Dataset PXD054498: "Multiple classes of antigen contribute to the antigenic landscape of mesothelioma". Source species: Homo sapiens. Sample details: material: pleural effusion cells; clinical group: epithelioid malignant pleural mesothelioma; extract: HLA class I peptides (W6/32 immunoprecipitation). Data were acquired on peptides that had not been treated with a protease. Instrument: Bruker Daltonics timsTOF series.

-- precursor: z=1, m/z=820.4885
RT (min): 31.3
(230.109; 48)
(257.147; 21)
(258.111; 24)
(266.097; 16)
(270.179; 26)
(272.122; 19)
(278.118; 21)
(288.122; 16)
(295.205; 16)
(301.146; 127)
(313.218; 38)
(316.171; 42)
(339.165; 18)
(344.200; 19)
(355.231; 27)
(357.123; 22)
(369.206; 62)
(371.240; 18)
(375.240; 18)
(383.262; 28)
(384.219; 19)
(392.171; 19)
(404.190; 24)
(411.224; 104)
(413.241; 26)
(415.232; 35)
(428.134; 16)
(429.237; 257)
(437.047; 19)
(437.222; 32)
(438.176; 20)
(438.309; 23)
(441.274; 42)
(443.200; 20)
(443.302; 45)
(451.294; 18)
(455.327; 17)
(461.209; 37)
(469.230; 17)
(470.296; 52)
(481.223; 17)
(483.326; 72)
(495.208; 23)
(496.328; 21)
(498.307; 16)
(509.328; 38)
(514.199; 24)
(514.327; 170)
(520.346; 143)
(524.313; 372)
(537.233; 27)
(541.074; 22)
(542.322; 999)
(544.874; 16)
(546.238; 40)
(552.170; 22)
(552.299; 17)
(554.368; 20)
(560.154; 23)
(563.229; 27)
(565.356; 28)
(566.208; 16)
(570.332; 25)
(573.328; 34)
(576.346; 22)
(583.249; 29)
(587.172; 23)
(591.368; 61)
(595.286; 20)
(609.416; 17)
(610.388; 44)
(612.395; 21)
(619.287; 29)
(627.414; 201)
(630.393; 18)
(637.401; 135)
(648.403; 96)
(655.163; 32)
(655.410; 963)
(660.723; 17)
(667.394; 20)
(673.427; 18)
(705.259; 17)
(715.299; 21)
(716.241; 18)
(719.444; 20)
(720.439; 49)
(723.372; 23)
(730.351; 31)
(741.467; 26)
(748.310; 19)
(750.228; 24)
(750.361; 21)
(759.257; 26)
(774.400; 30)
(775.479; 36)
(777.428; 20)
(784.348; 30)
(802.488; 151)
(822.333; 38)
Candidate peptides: {"TAGAKLLF": "high"}
Elemental formula: C39H65N9O10; Explained intensity: 64%; Bonds covered: 7 of 7; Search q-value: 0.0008; From protein: Signal transducer and activator of transcription 2 (STAT2, P52630); Residues: 263-270; Species: Homo sapiens; Order not shown by the fragments: none
Fragment assignments:
* 542.32 = b6
* 655.41 = b7
* 524.31 = b6-H2O
* 429.24 = b5
* 627.41 = a7
* 514.33 = a6
* 802.49 = precursor-H2O
* 520.35 = y4
* 637.40 = b7-H2O
* 301.15 = b4
* 411.22 = b5-H2O
* 648.40 = y6
* 591.37 = y5
* 230.11 = b3
* 313.22 = internal AKL
* 719.44 = y7